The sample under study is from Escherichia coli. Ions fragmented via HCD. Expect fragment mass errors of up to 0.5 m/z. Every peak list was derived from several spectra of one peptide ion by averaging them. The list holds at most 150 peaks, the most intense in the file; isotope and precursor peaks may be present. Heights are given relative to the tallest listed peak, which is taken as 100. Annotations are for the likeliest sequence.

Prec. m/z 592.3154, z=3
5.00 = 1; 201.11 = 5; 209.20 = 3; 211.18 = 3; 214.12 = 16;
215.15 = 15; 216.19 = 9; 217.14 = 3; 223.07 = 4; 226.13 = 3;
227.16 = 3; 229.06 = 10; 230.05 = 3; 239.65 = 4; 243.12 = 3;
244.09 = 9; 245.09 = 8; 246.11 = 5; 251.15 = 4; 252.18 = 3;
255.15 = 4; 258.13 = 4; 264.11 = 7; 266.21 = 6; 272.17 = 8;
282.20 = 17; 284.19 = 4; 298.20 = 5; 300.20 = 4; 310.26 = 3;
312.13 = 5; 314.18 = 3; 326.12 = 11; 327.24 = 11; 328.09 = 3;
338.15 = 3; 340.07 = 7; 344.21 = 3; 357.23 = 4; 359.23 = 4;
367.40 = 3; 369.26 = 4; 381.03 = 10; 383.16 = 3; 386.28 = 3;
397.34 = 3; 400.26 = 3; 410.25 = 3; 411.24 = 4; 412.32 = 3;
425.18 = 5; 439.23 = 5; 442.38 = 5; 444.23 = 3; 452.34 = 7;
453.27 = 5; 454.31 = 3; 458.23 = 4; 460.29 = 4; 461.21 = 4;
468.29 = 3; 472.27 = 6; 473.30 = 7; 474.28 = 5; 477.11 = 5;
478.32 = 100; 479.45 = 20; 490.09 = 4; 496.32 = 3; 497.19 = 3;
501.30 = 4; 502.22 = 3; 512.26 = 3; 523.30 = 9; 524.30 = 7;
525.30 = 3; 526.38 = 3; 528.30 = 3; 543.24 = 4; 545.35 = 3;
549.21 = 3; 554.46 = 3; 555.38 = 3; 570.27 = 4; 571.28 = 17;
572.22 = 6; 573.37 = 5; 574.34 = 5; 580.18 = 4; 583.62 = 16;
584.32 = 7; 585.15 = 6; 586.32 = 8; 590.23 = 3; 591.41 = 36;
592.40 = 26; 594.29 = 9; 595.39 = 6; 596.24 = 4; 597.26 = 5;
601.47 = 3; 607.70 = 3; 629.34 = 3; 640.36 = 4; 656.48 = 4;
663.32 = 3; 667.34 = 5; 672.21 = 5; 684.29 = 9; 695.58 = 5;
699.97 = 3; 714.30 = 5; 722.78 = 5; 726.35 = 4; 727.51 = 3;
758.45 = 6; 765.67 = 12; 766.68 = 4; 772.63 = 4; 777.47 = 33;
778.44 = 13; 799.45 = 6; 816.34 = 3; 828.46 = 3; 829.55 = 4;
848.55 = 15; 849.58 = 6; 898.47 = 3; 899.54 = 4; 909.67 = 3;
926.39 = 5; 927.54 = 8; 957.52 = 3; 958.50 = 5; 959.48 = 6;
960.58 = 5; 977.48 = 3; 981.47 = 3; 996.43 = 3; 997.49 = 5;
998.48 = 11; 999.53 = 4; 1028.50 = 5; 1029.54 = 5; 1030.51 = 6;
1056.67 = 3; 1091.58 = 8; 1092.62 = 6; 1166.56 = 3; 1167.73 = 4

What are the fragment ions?
| m/z | ion |
|---|---|
| 472.27 | y4 |
| 777.47 | y6 |
| 848.55 | y7 |
| 1091.58 | y9 |
| 214.12 | b2 |
| 571.28 | b5 |
| 684.29 | b6 |
| 799.45 | b7 |
| 927.54 | b8 |
| 998.48 | b9 |
| 357.23 | y3-H2O |
| 572.22 | b5 isotope |
| 778.44 | y6 isotope |
| 849.58 | y7 isotope |
| 999.53 | b9 isotope |
| 1092.62 | y9 isotope |

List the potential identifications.
NVLDELDQAWL(+6)PVEK
Confidence: 0.99
Close rivals: -